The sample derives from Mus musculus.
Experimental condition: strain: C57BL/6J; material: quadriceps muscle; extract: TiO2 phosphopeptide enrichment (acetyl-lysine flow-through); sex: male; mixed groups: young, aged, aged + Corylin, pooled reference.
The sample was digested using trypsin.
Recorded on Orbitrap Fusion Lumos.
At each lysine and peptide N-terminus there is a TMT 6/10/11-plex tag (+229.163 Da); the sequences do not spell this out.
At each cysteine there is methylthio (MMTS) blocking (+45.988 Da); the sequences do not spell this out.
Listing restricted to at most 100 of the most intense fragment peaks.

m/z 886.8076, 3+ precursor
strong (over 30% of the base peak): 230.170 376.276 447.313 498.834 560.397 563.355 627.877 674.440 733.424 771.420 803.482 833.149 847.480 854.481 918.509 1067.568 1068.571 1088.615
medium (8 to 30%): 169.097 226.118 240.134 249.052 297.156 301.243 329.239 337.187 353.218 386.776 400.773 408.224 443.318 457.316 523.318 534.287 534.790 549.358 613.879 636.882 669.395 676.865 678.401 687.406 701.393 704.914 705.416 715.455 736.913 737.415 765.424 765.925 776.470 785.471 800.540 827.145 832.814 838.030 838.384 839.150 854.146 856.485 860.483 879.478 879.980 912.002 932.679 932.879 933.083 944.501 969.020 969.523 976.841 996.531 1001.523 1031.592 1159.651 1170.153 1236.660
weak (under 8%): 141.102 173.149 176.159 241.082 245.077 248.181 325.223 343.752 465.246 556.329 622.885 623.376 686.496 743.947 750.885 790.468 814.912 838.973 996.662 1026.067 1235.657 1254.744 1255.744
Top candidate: VKNLT[+79.9663]EEM[+15.9949]AGLDENIAK
Chance of being right: 0.99
Could also be: nothing close
Modified residues: phosphorylation on T5 and oxidation on M8
Formula: C103[13C]12H196N24[15N]3O39PS
Calculated mass: 2657.3956 Da
Precursor mass error: +2.0 ppm
Bond coverage: 14 of 16
Peak annotations:
* 376.276 = y1
* 447.313 = y2
* 560.397 = y3
* 674.440 = y4
* 803.482 = y5
* 918.509 = y6
* 1031.592 = y7
* 1088.615 = y8
* 1159.651 = y9
* 329.239 = b1
* 686.496 = b2
* 343.752 = b2(2+)
* 800.540 = b3
* 400.773 = b3(2+)
* 457.316 = b4(2+)
* 676.865 = b7(2+)
* 785.471 = y5-H2O
* 996.662 = b5-H3PO4
* 498.834 = b5-H3PO4(2+)
* 563.355 = b6-H3PO4(2+)
* 1254.744 = b7-H3PO4
* 627.877 = b7-H3PO4(2+)
* 701.393 = b8-H3PO4(2+)
* 736.913 = b9-H3PO4(2+)
* 765.424 = b10-H3PO4(2+)
* 879.478 = b12-H3PO4(2+)
* 301.243 = a1
* 854.146 = parent-H3PO4(3+)
* 230.170 = cleaved tag
* 737.415 = b9-H3PO4(2+) isotope
* 765.925 = b10-H3PO4(2+) isotope
* 879.980 = b12-H3PO4(2+) isotope
* 1255.744 = b7-H3PO4 isotope